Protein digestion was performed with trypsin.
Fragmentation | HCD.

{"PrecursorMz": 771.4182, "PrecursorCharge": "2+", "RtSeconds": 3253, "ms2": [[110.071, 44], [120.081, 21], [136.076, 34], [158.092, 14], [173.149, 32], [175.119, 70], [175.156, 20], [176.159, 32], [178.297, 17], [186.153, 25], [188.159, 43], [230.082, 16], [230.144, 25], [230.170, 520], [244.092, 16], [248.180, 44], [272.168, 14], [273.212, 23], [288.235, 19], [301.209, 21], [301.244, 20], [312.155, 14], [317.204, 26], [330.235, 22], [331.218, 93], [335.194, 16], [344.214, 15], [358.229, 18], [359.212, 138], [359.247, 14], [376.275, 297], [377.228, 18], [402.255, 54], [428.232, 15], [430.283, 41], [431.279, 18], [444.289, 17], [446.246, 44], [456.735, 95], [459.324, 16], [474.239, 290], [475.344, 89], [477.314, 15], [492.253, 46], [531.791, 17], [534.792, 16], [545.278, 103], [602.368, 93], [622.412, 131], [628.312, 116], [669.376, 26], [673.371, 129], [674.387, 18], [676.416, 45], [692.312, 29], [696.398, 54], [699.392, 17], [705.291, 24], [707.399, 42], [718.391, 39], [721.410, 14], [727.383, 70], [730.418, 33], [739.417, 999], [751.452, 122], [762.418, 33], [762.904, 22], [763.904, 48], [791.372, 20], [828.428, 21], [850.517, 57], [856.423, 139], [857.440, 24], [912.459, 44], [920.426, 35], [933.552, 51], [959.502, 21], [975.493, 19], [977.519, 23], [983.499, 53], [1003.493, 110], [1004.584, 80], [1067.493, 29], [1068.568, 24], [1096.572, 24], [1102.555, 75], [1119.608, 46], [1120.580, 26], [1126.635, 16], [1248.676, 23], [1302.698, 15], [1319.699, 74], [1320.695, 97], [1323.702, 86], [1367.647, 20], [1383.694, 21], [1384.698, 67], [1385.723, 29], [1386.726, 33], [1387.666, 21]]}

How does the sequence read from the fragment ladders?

Precursor m/z 771.4182 at 2+ works out to 1540.822 Da neutral mass.

y ladder from the C-terminus, baseline water + proton = 19.018:
y1 376.275: +357.257 = K(+229.16)
y2 475.344: +99.069 = V
y3 622.412: +147.068 = F
y4 751.452: +129.040 = E
y5 850.517: +99.065 = V
Step from the final y ion to the whole peptide (MH+): 691.31 = an open gap

b series from the N-terminal end, starting value H+ (1.007):
b1 359.212: +358.205 = E with the terminal +229.16
b2 474.239: +115.027 = D
b3 545.278: +71.039 = A
b4 692.312: +147.034 = M(+15.99)
b5 791.372: +99.060 = V
b6 920.426: +129.054 = E
b7 1067.493: +147.067 = F
Gap from the last b ion to MH+ - H2O: 456.33 = a gap, perhaps K(+229.16) + V

[TMT6plex]-EDAM[Oxidation]VEFVK[TMT6plex] matches; calculated mass 1540.821 Da.

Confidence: 0.99
Peak identities: 120.08 -> imm(F), 230.17 -> intact tag, 331.22 -> a1, 359.21 -> b1, 359.25 -> y1-NH3, 376.28 -> y1, 446.25 -> a2, 474.24 -> b2, 475.34 -> y2, 545.28 -> b3, 622.41 -> y3, 628.31 -> b4-CH4SO, 692.31 -> b4, 727.38 -> b5-CH4SO, 739.42 -> precursor-CH4SO++, 751.45 -> y4, 762.42 -> precursor-H2O++, 762.90 -> precursor-NH3++, 791.37 -> b5, 850.52 -> y5, 856.42 -> b6-CH4SO, 920.43 -> b6, 1003.49 -> b7-CH4SO, 1067.49 -> b7, 1102.56 -> b8-CH4SO